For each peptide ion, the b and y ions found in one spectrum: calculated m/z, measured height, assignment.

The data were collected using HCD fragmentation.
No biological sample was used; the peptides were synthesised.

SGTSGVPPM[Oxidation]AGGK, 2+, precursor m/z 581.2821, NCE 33
145.06 21 b2
147.11 98 y1
204.13 9 y2
246.11 12 b3
261.16 9 y3
332.19 5 y4
458.73 4 y10++
673.33 10 y7
830.37 79 b9
901.41 100 b10
916.46 6 y10

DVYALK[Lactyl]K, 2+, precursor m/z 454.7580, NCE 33
147.11 45 y1
215.10 39 b2
347.23 100 y2
378.17 6 b3
460.31 63 y3
531.35 62 y4
562.29 4 b5
694.41 84 y5

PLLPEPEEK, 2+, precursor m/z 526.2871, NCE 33
147.11 27 y1
211.14 100 b2
276.16 13 y2
324.23 18 b3
364.68 4 y6++
421.22 4 y7++
502.25 80 y4
550.32 2 b5
631.29 3 y5
728.35 86 y6
841.43 38 y7
954.51 12 y8

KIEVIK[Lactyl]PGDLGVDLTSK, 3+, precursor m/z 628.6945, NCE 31
147.11 35 y1
234.14 13 y2
242.19 5 b2
335.19 33 y3
371.23 20 b3
392.25 8 b6++
416.74 1 y8++
440.78 2 b7++
448.28 23 y4
469.29 11 b8++
470.30 21 b4
526.80 3 b9++
551.29 65 y11++
563.30 36 y5
583.38 78 b5
651.35 14 y12++
662.37 23 y6
719.39 90 y7
783.50 73 b6
832.48 34 y8
878.49 3 y16++
937.57 2 b8
947.50 17 y9
1004.53 16 y10
1052.60 28 b9
1101.58 100 y11
1222.70 4 b11